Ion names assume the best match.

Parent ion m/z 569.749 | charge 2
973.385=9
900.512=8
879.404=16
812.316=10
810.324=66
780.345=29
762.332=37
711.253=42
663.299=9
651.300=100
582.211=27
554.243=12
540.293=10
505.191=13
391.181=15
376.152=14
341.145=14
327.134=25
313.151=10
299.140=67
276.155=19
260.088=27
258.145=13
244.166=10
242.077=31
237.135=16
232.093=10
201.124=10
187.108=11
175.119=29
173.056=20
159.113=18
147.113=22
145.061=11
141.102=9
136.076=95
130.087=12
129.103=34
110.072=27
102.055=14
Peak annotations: 147.113: y1, 276.155: y2, 391.181: y3, 554.243: y4, 651.300: y5, 780.345: y6, 879.404: y7, 173.056: b2, 260.088: b3, 129.103: y1-H2O, 130.087: y1-NH3, 258.145: y2-H2O, 762.332: y6-H2O, 242.077: b3-H2O, 341.145: b4-H2O, 145.061: a2, 232.093: a3, 159.113: internal SV-CO, 187.108: internal SV, 376.152: internal PYD, 505.191: internal EPYD, 102.055: E immonium, 136.076: Y immonium
Best hit: DGSVEPYDEK
Match confidence: 0.99
Chemical formula: C48H71N11O21
Calculated monoisotopic mass: 1137.4826 Da
Share of listed intensity explained: 60%
Cleavages seen: 8 of 9
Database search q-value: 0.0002
Organism: Trypanosoma brucei
Measured neutral mass: 1137.483 Da
Order not shown by the fragments: D1-G2

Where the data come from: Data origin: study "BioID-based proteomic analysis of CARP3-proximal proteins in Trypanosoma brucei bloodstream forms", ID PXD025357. Species of origin: Trypanosoma brucei. Experimental condition: material: cells; time: bloodstream form. The protein sample was treated with trypsin for digestion. Mass spectrometer used: Q Exactive. Processing: isotope clusters collapsed and converted to charge 1; other peaks left as measured.